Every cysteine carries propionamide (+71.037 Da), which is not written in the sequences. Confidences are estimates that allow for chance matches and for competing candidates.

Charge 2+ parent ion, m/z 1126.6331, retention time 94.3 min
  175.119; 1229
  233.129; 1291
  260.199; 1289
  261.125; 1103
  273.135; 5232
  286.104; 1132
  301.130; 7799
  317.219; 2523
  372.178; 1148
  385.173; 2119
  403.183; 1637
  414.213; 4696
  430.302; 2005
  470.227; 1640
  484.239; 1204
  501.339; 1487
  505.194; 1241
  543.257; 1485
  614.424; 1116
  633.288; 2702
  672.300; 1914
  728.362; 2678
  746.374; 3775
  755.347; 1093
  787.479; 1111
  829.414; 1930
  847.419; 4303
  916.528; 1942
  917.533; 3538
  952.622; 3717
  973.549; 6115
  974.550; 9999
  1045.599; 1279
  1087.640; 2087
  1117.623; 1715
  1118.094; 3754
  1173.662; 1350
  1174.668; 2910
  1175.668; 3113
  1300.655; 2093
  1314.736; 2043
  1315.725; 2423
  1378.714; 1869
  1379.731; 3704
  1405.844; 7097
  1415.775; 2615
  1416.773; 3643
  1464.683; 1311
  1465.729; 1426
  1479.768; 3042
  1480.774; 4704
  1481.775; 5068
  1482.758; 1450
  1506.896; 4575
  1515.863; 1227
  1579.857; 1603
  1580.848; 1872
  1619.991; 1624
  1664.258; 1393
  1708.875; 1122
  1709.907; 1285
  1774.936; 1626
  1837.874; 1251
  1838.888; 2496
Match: YPEDKITPENLPQILLQLK
How sure: confident, 99%
Close rivals: none
PTMs: none | Elemental formula: C104H170N24O31 | Calculated monoisotopic mass: 2251.2464 Da | Explained intensity: 28% | Cleavages seen: 9 of 18 | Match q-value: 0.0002 | Source protein: Matrin-3 (MATR3, P43243) | Taxon: Homo sapiens | Order not fixed by the main ion series: Y1-P2, E3-D4, P8-L11, P12-I14, L16-Q17, L18-K19
Annotation: 260.199 [y2], 501.339 [y4], 614.424 [y5], 952.622 [y8], 1405.844 [y12], 1506.896 [y13], 1619.991 [y14], 261.125 [b2], 505.194 [b4], 633.288 [b5], 746.374 [b6], 847.419 [b7], 1300.655 [b11], 728.362 [b6-18], 829.414 [b7-18], 233.129 [a2], 1117.623 [precursor-18^2], 470.227 [internal PEDK]

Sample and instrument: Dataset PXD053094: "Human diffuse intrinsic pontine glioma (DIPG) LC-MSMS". The sample was taken from Homo sapiens. The sample: material: anti-Flag immunoprecipitate from whole-cell lysate; extract: Flag affinity pull-down, SDS-PAGE gel bands. Digest: trypsin. MS/MS on Q Exactive HF, fragmentation by HCD.